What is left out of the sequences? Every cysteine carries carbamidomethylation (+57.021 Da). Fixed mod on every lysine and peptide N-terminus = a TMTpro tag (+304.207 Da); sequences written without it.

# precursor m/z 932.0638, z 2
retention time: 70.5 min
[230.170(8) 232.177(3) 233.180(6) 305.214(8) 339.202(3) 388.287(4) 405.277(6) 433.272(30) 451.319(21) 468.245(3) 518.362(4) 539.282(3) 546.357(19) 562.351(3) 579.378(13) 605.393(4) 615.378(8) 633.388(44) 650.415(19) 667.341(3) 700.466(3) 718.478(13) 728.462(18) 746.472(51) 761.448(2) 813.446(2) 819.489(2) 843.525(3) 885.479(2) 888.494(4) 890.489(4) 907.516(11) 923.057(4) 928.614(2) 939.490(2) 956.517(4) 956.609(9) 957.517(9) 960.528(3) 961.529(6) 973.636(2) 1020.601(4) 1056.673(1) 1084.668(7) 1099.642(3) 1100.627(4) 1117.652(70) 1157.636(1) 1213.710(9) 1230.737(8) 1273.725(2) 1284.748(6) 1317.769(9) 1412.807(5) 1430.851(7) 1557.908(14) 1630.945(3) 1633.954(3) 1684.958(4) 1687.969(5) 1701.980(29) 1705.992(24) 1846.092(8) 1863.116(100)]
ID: QLSLPLQEAQK
Reliability: 99%
Calculated mass: 1862.1122 Da
Precursor error: +0.4 ppm
Intensity explained: 78%
Observed mass: 1862.113 Da
Residues the ladder does not order: none
Fragment assignments: tag ion 305.214, int(PLQ) 339.202, a(1) 405.277, b(1) 433.272, y(1) 451.319, int(PLQE) 468.245, a(2) 518.362, int(PLQEA) 539.282, b(2) 546.357, y(2)-NH3 562.351, y(2) 579.378, a(3) 605.393, b(3)-H2O 615.378, b(3) 633.388, y(3) 650.415, int(PLQEAQ) 667.341, a(4) 718.478, b(4)-H2O 728.462, b(4) 746.472, y(4)-H2O 761.448, b(5) 843.525, y(5)-NH3 890.489, y(5) 907.516, prec-H2O 2+ 923.057, a(6) 928.614, b(6) 956.609, y(6) 1020.601, a(7) 1056.673, b(7) 1084.668, y(7)-H2O 1099.642, y(7)-NH3 1100.627, y(7) 1117.652, b(8) 1213.710, y(8) 1230.737, b(9) 1284.748, y(9) 1317.769, b(10) 1412.807, y(10) 1430.851, prec 1863.116

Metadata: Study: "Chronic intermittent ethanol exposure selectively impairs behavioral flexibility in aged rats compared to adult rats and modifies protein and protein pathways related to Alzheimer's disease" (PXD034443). The specimen is from Rattus norvegicus. The sample: material: hippocampus; time: aged (70 weeks old at start); tmt mix: ethanol gavage and water gavage rats; fraction: 10. Digestion: trypsin. Tandem mass spectra were obtained on Q Exactive HF.